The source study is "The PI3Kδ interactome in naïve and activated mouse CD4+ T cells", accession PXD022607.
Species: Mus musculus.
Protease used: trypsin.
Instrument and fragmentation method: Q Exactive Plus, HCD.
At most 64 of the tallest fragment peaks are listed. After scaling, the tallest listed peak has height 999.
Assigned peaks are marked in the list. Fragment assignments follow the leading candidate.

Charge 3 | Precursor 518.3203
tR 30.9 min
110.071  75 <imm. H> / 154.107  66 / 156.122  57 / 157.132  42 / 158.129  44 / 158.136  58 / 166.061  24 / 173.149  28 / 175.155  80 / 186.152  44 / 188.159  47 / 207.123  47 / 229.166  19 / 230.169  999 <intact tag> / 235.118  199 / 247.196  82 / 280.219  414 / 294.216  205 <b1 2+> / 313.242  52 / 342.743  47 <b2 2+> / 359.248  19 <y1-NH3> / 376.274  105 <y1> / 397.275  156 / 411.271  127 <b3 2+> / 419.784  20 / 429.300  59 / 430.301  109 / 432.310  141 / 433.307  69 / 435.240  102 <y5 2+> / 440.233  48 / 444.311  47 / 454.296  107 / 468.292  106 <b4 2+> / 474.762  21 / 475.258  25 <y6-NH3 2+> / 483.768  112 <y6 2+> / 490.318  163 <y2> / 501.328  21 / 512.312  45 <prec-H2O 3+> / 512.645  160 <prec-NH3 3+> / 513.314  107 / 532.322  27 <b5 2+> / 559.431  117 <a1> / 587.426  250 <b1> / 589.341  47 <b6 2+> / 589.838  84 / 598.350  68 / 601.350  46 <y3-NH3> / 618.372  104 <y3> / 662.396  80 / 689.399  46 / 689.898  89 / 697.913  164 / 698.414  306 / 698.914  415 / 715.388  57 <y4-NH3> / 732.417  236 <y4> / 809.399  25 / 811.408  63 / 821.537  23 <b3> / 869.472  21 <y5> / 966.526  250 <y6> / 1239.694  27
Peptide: [+229.1629]-K[+229.1629]PHNQNK[+229.1629], 99%
Elemental formula: C60[13C]12H120N17[15N]3O17
Bond coverage: 6 of 6
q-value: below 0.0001